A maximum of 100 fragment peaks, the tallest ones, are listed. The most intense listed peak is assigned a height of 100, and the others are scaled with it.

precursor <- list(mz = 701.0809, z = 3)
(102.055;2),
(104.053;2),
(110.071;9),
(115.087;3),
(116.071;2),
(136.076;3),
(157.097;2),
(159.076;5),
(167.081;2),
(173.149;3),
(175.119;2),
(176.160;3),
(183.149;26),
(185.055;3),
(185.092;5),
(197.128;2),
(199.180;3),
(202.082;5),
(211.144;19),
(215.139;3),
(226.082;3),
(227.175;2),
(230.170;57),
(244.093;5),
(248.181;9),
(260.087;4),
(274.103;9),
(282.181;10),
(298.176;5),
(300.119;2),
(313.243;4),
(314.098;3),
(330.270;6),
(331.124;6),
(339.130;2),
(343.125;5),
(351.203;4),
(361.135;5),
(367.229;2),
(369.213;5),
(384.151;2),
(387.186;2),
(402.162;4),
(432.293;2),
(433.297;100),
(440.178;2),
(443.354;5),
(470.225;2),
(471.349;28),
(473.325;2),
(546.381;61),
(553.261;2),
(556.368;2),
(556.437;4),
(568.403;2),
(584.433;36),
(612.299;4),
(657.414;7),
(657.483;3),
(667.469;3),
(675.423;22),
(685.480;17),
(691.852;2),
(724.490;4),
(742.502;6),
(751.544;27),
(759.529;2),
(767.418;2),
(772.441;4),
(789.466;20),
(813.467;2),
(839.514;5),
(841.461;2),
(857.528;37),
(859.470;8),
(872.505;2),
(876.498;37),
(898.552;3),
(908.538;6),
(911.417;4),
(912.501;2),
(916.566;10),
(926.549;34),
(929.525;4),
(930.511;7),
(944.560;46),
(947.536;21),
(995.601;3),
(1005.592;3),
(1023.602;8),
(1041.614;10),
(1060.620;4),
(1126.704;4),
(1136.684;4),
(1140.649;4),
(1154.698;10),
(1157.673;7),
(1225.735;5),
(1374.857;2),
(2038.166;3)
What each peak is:
ion	m/z
y2 +GK[TMT6plex]	433.297
y3 +L	546.381
y4 +E	675.423
y5 +N	789.466
y6 +S	876.498
y7 +A	947.536
y8 +L	1060.620
y9 +P	1157.673
b2 +K[TMT6plex]L	471.349
b3 +L	584.433
b4 +T	685.480
b5 +G	742.502
b6 +D	857.528
b7 +S	944.560
b8 +P	1041.614
b9 +L	1154.698
b10 +A	1225.735
y4-H2O	657.414
y5-NH3	772.441
y6-NH3	859.470
y7-H2O	929.525
y7-NH3	930.511
y9-NH3	1140.649
b2-H2O 2+	227.175
b4-H2O	667.469
b5-H2O	724.490
b6-H2O	839.514
b7-H2O	926.549
b8-H2O	1023.602
b9-H2O	1136.684
a1	330.270
a2	443.354
a3	556.437
a4	657.483
a7	916.566
a9	1126.704
internal SP-CO	157.097
internal TG	159.076
internal SP-H2O	167.081
internal PL-CO	183.149
internal SP	185.092
internal LT-H2O	197.128
internal SN	202.082
internal PL	211.144
internal LT	215.139
internal NE-H2O	226.082
internal NE	244.093
internal GDS	260.087
internal TGD	274.103
internal PLA	282.181
internal SPL	298.176
internal DSP	300.119
internal SNE	331.124
internal TGDS	361.135
internal SPLA	369.213
internal LTGD	387.186
internal ASNE	402.162
internal PLASNE	612.299
imm(E)	102.055
cleaved tag	230.170
Proposed peptides:
- K[TMT6plex]LLTGDSPLASNELGK[TMT6plex] (0.98)
Formula: C87[13C]8H163N21[15N]2O29
Precursor error: +0.6 ppm
Bond coverage: 13 of 15
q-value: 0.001
Protein's organism: Staphylococcus aureus
Neutral mass: 2100.221 Da

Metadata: The material is from Staphylococcus aureus. Conditions of this sample: tmt mix: ticagrelor doses and temperatures (2D thermal proteome profiling). The peptides result from digestion with trypsin. Instrument: Q Exactive.